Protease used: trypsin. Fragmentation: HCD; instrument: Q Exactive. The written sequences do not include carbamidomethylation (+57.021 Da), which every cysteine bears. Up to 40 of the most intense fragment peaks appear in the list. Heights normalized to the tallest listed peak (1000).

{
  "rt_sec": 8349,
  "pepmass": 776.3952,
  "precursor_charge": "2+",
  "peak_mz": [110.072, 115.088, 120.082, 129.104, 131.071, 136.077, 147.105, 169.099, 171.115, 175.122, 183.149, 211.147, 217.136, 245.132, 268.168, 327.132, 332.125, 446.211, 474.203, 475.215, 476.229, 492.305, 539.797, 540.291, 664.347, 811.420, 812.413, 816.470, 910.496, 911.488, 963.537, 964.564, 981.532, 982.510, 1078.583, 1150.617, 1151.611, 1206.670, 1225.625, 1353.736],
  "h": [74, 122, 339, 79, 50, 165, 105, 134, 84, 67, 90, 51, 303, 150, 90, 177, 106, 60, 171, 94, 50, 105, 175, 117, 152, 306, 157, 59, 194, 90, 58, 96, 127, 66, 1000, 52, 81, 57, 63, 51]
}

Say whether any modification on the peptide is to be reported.
No, none.

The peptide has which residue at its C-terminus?
R = arginine.

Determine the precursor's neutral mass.
The calculation (m/z − 1.00728) × 2 returns 1550.776 Da.

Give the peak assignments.
175.122 = y_1 +R, 492.305 = y_4 +FLG, 664.347 = y_6 +GD, 811.420 = y_7 +F, 910.496 = y_8 +V, 981.532 = y_9 +A, 1078.583 = y_10 +P, 539.797 = y_10(2+), 1225.625 = y_11 +F, 327.132 = b_4, 474.203 = b_5 +F, 446.211 = a_5, 169.099 = internal PA, 171.115 = internal AV, 217.136 = internal PF-CO, 245.132 = internal PF, 268.168 = internal PAV, 120.082 = imm. F

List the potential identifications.
  GGDPFPAVFGDFLGR (confident)

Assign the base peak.
The ion at m/z 1078.583 is y_10, corresponding to the last 10 residues (PAVFGDFLGR), charge 1+.

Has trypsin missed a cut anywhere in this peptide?
No missed sites.

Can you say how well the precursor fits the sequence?
Calculated m/z: 776.3832; error: +15.5 ppm.